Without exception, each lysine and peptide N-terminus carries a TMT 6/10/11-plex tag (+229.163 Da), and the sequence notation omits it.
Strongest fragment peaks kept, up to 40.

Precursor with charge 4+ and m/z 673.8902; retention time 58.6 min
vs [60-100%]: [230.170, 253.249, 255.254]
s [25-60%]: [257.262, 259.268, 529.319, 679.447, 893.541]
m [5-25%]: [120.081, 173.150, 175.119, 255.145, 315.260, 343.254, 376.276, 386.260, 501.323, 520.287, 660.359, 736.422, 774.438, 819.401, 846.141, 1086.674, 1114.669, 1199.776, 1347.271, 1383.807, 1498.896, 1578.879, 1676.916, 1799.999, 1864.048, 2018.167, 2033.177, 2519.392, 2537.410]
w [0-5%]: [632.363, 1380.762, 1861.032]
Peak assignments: y1 +R (175.119), y3 +FK (679.447), y5 +VD (893.541), y10 (1380.762), y12 +PT (1578.879), y14 +PK (2033.177), b1 +I (343.254), b3 +GE (529.319), b4 +M (660.359), b6 +PK (1114.669), b9 +PTA (1383.807), b13 (1799.999), a1 (315.260), a3 (501.323), a4 (632.363), a6 (1086.674), imm F (120.081), cleaved tag (230.170)
Ranked matches:
1. IGEMPKPTASITDVDFKR	very strong, 99%
Formula: C112[13C]12H205N26[15N]3O34S; Precursor mass error: +2.9 ppm; Intensity explained: 43%; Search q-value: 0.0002

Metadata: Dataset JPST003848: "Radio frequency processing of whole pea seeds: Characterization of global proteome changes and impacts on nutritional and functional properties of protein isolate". Sample organism: Lathyrus oleraceus subsp. oleraceus. Recorded for this sample: material: seed protein isolate. For digestion, trypsin was used. Tandem mass spectra were obtained on Q Exactive.